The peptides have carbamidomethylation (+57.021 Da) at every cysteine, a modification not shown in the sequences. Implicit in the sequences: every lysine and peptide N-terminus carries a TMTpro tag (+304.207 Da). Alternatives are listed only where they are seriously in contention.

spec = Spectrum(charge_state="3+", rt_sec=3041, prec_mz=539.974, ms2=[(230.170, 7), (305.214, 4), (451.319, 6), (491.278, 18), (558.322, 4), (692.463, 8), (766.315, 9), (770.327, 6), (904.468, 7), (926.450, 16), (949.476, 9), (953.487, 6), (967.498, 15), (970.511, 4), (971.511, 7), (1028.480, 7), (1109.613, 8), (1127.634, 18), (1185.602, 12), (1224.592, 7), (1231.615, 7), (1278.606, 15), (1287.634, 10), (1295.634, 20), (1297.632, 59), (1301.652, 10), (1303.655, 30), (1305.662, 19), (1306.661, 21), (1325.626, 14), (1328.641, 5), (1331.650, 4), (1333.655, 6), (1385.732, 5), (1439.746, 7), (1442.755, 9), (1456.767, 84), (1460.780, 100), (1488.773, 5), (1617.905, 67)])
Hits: unidentified
Precursor neutral mass: 1616.900 Da

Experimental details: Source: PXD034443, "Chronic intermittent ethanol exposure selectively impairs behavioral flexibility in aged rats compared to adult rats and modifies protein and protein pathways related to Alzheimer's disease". The origin of the sample is Rattus norvegicus. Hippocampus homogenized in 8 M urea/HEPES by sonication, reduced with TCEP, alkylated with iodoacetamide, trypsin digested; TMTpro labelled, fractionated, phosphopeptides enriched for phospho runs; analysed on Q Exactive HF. Recorded for this sample: material: hippocampus; time: aged (70 weeks old at start); tmt mix: ethanol gavage and water gavage rats; fraction: 21. Digested with trypsin. The measurements were made on Q Exactive HF.